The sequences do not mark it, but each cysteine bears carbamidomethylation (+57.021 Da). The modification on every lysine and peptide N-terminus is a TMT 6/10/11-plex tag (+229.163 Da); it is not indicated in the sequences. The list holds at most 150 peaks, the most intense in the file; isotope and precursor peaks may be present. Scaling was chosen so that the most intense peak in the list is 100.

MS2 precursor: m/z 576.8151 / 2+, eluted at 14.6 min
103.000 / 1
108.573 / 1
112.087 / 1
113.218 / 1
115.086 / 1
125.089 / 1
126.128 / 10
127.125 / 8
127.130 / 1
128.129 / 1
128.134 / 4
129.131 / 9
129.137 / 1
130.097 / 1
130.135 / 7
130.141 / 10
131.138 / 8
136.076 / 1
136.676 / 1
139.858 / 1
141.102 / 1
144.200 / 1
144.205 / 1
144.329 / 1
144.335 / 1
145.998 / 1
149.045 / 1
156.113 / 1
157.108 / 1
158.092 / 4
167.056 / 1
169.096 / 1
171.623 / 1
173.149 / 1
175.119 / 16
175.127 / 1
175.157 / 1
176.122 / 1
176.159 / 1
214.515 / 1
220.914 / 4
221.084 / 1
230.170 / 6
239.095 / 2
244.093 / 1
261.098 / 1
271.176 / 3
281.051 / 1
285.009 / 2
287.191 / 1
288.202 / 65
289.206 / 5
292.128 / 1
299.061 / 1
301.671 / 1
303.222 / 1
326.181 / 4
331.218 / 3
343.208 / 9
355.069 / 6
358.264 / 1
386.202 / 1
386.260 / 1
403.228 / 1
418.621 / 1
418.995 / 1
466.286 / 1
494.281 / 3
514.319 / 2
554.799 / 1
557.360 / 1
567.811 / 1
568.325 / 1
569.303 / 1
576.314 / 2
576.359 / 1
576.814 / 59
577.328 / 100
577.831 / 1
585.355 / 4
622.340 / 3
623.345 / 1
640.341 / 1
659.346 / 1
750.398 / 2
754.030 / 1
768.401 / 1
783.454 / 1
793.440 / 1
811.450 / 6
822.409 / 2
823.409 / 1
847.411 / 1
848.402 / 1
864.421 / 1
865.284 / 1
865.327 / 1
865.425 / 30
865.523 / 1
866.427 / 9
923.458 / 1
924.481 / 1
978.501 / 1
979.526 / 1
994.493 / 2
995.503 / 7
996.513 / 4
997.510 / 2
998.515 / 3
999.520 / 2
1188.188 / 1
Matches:
#1 TYQQDLR (near certain, 99%)
Precursor error: +1.6 ppm
Matched intensity: 59%
Backbone bonds with an ion: 6 of 6
Residues whose order the peaks leave open: none
Labelled peaks:
- 175.119: y1
- 288.202: y2
- 403.228: y3
- 659.346: y5
- 822.409: y6
- 331.218: b1
- 494.281: b2
- 622.340: b3
- 750.398: b4
- 865.425: b5
- 978.501: b6
- 157.108: y1-H2O
- 158.092: y1-NH3
- 271.176: y2-NH3
- 386.202: y3-NH3
- 847.411: b5-H2O
- 848.402: b5-NH3
- 303.222: a1
- 466.286: a2
- 567.811: prec-H2O²⁺
- 576.814: prec²⁺
- 244.093: QD internal
- 292.128: YQ internal
- 112.087: immonium R-NH3
- 136.076: immonium Y
- 230.170: tag ion
- 126.128: reporter ion
- 127.125: reporter ion
- 127.130: reporter ion
- 128.129: reporter ion
- 128.134: reporter ion
- 129.131: reporter ion
- 129.137: reporter ion
- 130.135: reporter ion
- 130.141: reporter ion
- 131.138: reporter ion
- 176.122: y1 13C
- 289.206: y2 13C
- 623.345: b3 13C
- 823.409: y6 13C
- 866.427: b5 13C
Likely co-fragmented peptide: GVQAPEPAR (2+, m/z 577.33): y3 343.208, b2 386.260, b3 514.319, y5 569.303, b4 585.355, y6 640.341, y7 768.401, b6 811.450

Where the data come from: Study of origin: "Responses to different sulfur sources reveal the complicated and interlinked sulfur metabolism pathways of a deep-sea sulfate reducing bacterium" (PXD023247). Sample source (organism): Oceanidesulfovibrio marinus. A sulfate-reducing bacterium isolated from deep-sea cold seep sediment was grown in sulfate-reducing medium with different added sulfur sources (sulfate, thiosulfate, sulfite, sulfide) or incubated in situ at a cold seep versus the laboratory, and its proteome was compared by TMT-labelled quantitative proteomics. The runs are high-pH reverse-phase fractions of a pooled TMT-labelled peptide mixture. Sample details: run type: fraction series; strain: CS1; material: cells. Digestion was done with trypsin. Mass spectrometer: Q Exactive Plus. Fragmentation method: HCD.